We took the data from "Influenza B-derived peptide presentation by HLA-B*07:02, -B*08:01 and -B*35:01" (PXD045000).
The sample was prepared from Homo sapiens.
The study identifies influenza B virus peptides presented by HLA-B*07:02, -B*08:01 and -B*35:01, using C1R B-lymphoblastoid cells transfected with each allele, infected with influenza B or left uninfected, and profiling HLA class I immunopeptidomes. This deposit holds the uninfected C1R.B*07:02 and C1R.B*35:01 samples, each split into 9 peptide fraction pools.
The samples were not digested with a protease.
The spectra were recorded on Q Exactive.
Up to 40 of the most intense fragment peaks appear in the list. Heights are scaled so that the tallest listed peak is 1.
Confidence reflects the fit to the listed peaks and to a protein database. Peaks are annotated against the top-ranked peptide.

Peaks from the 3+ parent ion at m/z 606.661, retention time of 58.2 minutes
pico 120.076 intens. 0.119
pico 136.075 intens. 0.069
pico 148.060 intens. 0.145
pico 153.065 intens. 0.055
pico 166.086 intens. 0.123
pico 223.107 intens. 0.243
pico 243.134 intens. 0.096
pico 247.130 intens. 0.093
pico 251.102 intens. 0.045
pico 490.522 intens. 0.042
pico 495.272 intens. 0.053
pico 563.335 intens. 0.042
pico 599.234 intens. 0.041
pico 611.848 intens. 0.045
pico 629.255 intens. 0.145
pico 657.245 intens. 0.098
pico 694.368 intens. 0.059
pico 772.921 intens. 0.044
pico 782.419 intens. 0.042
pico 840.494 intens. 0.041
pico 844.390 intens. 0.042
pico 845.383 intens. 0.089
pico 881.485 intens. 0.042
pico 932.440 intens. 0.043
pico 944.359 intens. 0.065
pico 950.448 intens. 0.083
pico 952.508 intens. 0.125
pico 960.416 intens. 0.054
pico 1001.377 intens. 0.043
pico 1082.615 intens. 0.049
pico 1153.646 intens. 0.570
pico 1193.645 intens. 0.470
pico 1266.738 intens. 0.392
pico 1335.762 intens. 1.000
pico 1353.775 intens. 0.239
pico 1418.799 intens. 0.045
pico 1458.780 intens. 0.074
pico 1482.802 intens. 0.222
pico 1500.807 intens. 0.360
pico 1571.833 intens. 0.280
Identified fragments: 148.060 y1 +E, 247.130 y2 +V, 840.494 b7, 1082.615 b9 +LE, 1153.646 b10 +A, 1266.738 b11 +L, 1353.775 b12 +S, 1500.807 b13 +M[+15.9949], 1571.833 b14 +A, 1335.762 b12-H2O, 1482.802 b13-H2O, 243.134 EL internal
Putative peptide: ARKELLELEALSM[+15.9949]AVE
How sure: 0.99
Modifications: oxidation on M13 | Theoretical neutral mass: 1816.9605 Da | Backbone bonds with an ion: 8 of 15 | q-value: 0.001 | Order not shown by the fragments: A1-E7, L8-E9